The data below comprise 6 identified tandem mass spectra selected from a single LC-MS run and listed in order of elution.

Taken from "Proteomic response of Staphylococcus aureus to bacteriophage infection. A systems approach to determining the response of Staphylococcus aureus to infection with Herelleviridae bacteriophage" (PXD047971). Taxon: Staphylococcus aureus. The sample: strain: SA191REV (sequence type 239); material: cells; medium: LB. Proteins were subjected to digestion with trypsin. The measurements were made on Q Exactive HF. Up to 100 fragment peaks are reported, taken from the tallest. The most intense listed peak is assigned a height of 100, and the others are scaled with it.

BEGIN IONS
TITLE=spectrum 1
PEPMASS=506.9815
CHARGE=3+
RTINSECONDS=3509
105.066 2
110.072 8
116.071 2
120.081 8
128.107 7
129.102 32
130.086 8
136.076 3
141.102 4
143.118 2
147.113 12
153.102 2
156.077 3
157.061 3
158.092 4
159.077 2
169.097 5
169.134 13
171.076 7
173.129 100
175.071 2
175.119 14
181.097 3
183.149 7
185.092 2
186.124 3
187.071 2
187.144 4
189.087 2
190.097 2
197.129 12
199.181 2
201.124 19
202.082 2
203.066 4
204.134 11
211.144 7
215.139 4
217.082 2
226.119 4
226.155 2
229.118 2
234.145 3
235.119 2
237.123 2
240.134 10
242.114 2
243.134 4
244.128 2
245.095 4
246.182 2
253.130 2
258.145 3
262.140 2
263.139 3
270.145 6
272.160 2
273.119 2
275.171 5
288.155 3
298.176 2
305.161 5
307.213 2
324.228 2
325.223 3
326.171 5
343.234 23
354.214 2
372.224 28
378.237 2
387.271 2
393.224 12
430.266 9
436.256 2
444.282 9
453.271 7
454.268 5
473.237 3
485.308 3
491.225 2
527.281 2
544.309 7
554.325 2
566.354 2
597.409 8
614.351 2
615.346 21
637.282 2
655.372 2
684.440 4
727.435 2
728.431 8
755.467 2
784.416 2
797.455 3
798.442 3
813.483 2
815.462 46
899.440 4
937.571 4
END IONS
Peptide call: KPVEKPLLEIPAGK (confidence 99%)
Mass error: +3.0 ppm
Share of listed intensity explained: 20%
Labelled peaks: [(105.066, "b2-17^2"), (129.102, "y1-18"), (130.086, "y1-17"), (147.113, "y1"), (186.124, "y2-18"), (204.134, "y2"), (226.155, "b2"), (258.145, "y3-17"), (275.171, "y3"), (307.213, "b3-18"), (325.223, "b3"), (354.214, "y4-18"), (372.224, "y4"), (436.256, "b4-18"), (454.268, "b4"), (485.308, "y5"), (614.351, "y6"), (727.435, "y7"), (937.571, "y9")]

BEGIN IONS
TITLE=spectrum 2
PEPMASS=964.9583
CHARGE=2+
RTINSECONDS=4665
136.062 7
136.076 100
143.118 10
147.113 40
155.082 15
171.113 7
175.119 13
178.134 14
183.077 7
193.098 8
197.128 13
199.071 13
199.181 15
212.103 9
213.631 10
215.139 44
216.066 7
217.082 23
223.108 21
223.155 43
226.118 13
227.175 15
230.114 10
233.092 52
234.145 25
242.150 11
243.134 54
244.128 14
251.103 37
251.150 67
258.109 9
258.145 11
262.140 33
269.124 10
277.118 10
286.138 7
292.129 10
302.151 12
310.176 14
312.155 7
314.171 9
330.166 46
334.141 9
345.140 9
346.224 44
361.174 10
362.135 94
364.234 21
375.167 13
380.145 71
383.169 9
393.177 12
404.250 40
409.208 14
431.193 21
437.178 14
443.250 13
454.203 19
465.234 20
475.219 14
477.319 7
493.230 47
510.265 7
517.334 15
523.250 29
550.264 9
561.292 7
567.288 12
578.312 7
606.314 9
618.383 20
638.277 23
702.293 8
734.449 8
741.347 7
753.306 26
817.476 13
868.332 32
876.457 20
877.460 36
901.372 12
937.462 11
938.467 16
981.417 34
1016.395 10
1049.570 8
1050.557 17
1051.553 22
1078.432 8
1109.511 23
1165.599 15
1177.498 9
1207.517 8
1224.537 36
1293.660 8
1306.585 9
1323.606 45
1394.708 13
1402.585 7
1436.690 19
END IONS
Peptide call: YSELIVDKLDDDNFDK (confidence 99%)
Mass error: -1.6 ppm
Share of listed intensity explained: 54%
Labelled peaks: [(136.076, "imm. Y"), (147.113, "y1"), (199.071, "internal SE-18"), (199.181, "internal LI-28"), (215.139, "internal EL-28"), (217.082, "internal SE"), (223.108, "a2"), (227.175, "internal LI"), (233.092, "b2-18"), (243.134, "internal EL"), (244.128, "y2-18"), (251.103, "b2"), (262.140, "y2"), (312.155, "internal SEL-18"), (330.166, "internal SEL"), (362.135, "b3-18"), (380.145, "b3"), (409.208, "y3"), (443.250, "internal SELI"), (465.234, "a4"), (475.219, "b4-18"), (493.230, "b4"), (523.250, "y4"), (606.314, "b5"), (638.277, "y5"), (753.306, "y6"), (868.332, "y7"), (981.417, "y8"), (1109.511, "y9"), (1207.517, "y10-17"), (1224.537, "y10"), (1306.585, "y11-17"), (1323.606, "y11"), (1436.690, "y12")]

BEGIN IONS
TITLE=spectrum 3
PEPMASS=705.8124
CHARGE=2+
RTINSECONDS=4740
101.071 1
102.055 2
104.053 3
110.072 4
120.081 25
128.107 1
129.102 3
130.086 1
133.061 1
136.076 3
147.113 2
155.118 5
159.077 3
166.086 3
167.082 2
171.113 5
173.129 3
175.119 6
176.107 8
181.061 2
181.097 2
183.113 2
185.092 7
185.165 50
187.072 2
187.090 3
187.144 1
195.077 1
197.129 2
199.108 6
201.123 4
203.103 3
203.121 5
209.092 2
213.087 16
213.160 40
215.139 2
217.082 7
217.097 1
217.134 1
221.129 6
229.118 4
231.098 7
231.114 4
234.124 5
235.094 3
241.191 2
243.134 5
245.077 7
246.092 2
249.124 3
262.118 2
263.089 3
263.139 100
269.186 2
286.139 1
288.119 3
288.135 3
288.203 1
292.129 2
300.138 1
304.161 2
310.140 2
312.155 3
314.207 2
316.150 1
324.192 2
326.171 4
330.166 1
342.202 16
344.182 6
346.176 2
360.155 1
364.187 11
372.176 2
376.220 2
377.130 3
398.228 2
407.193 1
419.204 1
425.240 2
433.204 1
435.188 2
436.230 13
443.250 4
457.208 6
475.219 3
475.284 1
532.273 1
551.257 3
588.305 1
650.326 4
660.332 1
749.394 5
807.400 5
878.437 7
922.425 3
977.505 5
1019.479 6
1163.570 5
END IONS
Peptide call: DEFPDFQVEER (confidence 90%)
Mass error: +0.2 ppm
Share of listed intensity explained: 13%
Labelled peaks: [(101.071, "imm. Q"), (102.055, "imm. E"), (120.081, "imm. F"), (175.119, "y1"), (217.082, "a2"), (245.077, "b2"), (304.161, "y2"), (433.204, "y3"), (532.273, "y4"), (660.332, "y5"), (807.400, "y6"), (922.425, "y7"), (1019.479, "y8")]
Probably co-isolated: FTGEVEVVDGGFR, 2+, precursor 706.35. Ions: b2 249.124, b4 435.188, y4 436.230, y5 551.257, y6 650.326, y7 749.394, y8 878.437, y9 977.505, y11 1163.570

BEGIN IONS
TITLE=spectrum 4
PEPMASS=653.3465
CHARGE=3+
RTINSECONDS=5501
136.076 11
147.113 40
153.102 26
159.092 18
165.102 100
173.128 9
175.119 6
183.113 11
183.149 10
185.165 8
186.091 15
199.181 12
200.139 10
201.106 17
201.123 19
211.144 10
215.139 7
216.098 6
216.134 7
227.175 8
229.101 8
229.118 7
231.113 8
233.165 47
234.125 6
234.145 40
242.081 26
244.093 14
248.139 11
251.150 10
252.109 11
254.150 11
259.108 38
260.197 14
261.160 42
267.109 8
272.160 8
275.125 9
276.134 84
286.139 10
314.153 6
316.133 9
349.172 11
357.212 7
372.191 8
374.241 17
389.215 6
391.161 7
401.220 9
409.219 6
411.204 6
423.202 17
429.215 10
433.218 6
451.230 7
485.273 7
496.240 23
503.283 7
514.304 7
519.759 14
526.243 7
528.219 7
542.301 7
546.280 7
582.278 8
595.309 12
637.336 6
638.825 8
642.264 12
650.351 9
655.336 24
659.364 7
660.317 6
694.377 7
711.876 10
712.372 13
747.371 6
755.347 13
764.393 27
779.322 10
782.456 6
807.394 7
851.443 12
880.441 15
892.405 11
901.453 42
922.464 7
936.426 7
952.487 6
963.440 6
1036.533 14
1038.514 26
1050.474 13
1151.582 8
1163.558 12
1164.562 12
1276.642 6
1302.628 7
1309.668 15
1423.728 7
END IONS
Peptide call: FQFLLSALHHNFENIK (confidence 99%)
Mass error: -1.7 ppm
Share of listed intensity explained: 34%
Labelled peaks: [(147.113, "y1"), (248.139, "a2"), (254.150, "internal LSA-18"), (259.108, "b2-17"), (260.197, "y2"), (272.160, "internal LSA"), (276.134, "b2"), (357.212, "y3-17"), (374.241, "y3"), (391.161, "internal NFE"), (409.219, "internal SALH"), (423.202, "b3"), (451.230, "y7^2"), (485.273, "y4-18"), (503.283, "y4"), (519.759, "y8^2"), (528.219, "internal HNFE"), (650.351, "y5"), (655.336, "y11^2"), (711.876, "y12^2"), (712.372, "y12^2+i"), (747.371, "y6-17"), (764.393, "y6"), (901.453, "y7"), (1038.514, "y8"), (1309.668, "y11")]

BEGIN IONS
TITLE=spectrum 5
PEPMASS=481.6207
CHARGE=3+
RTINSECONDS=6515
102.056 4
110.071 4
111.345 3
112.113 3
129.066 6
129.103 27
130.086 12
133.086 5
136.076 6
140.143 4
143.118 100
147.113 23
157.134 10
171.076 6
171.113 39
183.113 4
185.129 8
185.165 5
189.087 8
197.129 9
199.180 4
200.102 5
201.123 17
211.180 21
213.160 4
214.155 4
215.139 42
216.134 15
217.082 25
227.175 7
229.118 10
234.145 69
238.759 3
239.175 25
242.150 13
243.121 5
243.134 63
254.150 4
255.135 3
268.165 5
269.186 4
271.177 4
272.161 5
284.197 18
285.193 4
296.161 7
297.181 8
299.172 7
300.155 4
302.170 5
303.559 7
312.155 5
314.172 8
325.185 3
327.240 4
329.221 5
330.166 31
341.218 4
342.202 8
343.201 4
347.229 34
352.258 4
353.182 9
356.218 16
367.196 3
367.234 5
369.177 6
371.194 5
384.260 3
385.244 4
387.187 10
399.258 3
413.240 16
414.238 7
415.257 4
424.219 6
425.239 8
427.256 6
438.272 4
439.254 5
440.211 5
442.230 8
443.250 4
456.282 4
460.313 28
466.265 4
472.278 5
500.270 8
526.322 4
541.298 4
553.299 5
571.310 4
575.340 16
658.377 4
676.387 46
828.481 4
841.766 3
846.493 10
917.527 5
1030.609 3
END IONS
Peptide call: AVLELAGITDILSK (confidence 99%)
Mass error: +0.7 ppm
Share of listed intensity explained: 75%
Protein match: Small ribosomal subunit protein uS5 (rpsE, P66578)
Position in protein: 113-126
Labelled peaks: [(102.056, "imm. E"), (129.066, "internal AG"), (129.103, "y1-18"), (130.086, "y1-17"), (143.118, "a2"), (147.113, "y1"), (157.134, "internal LA-28"), (171.113, "b2"), (183.113, "internal LS-18"), (185.129, "internal LA"), (185.165, "internal VL-28"), (189.087, "internal TD-28"), (197.129, "internal IT-18"), (199.180, "internal IL-28"), (201.123, "internal LS"), (213.160, "internal VL"), (215.139, "internal IT"), (216.134, "y2-18"), (217.082, "internal TD"), (227.175, "internal IL"), (229.118, "internal DI"), (234.145, "y2"), (242.150, "internal LAG"), (243.134, "internal LE"), (254.150, "internal GIT-18"), (272.161, "internal GIT"), (284.197, "b3"), (296.161, "internal ELA-18"), (312.155, "internal ITD-18"), (314.172, "internal ELA"), (329.221, "y3-18"), (330.166, "internal ITD"), (342.202, "internal VLE"), (347.229, "y3"), (356.218, "internal LEL"), (371.194, "internal ELAG"), (385.244, "a4"), (387.187, "internal GITD"), (413.240, "b4"), (427.256, "internal LELA"), (443.250, "internal ITDI"), (460.313, "y4"), (526.322, "b5"), (575.340, "y5"), (658.377, "y6-18"), (676.387, "y6"), (828.481, "y8-18"), (846.493, "y8"), (917.527, "y9"), (1030.609, "y10")]

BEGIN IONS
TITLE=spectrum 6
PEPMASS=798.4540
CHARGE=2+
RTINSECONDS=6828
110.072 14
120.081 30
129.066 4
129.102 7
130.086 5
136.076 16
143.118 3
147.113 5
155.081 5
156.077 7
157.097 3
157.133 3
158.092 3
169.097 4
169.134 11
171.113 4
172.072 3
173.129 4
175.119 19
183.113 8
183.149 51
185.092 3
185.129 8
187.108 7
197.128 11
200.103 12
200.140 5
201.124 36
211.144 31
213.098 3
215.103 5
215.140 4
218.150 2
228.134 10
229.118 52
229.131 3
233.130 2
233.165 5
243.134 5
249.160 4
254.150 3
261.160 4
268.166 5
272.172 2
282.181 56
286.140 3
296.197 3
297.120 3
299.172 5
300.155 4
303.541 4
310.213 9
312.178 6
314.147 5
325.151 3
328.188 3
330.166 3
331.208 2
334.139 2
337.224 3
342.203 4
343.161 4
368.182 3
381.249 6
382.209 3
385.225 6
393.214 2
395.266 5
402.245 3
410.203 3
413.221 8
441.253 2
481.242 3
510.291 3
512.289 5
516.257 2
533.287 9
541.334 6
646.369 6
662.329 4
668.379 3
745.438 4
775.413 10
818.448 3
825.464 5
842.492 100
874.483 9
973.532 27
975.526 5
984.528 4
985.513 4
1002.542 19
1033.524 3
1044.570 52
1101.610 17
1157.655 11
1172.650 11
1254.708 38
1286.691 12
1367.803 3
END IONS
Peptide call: VELPIAMPVIMAGVR (confidence 99%)
Mass error: -0.3 ppm
Share of listed intensity explained: 49%
Labelled peaks: [(158.092, "y1-17"), (175.119, "y1"), (201.124, "a2"), (228.134, "internal AGV"), (229.118, "b2"), (282.181, "internal PIA"), (310.213, "internal PVI"), (331.208, "y3"), (342.203, "b3"), (395.266, "internal LPIA"), (402.245, "y4"), (413.221, "internal PIAM"), (441.253, "internal MPVI"), (512.289, "internal PVIMA"), (516.257, "y5-17"), (533.287, "y5"), (646.369, "y6"), (745.438, "y7"), (825.464, "y8-17"), (842.492, "y8"), (973.532, "y9"), (1044.570, "y10"), (1157.655, "y11"), (1254.708, "y12"), (1367.803, "y13")]